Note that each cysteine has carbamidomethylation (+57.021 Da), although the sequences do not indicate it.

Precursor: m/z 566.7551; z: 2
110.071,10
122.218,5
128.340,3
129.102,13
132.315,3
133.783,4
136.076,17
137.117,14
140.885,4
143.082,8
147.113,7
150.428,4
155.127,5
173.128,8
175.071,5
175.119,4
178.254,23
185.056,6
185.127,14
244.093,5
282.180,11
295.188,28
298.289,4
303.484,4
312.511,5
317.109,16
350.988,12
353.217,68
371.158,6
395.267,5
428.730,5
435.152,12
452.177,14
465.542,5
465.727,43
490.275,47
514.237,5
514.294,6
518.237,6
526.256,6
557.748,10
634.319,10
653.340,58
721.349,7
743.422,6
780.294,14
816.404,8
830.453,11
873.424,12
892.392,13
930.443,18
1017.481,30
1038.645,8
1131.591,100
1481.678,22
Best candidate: DSGGYYHPAR(+10) 99%
PTMs: a heavy SILAC label on R10
Chemical formula: C43[13C]6H67N11[15N]4O16
Explained intensity: 47%
Bond coverage: 8 of 9
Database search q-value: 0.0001
Species: Homo sapiens
Observed mass: 1131.496 Da
Order not fixed by the main ion series: P8-A9
Annotated peaks:
mz,ion
185.127,y1
353.217,y3
490.275,y4
653.340,y5
816.404,y6
873.424,y7
930.443,y8
465.727,y8++
1017.481,y9
317.109,b4
780.294,b7
185.056,b2-H2O
175.071,a2
557.748,parent-H2O++
110.071,imm. H
136.076,imm. Y

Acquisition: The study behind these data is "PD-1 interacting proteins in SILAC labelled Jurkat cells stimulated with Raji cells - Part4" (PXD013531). The sample is from Homo sapiens. Digestion of the proteins employed trypsin. Spectrometer: Orbitrap Fusion Lumos. Fragments with a clear isotope pattern were recalculated as singly charged ions.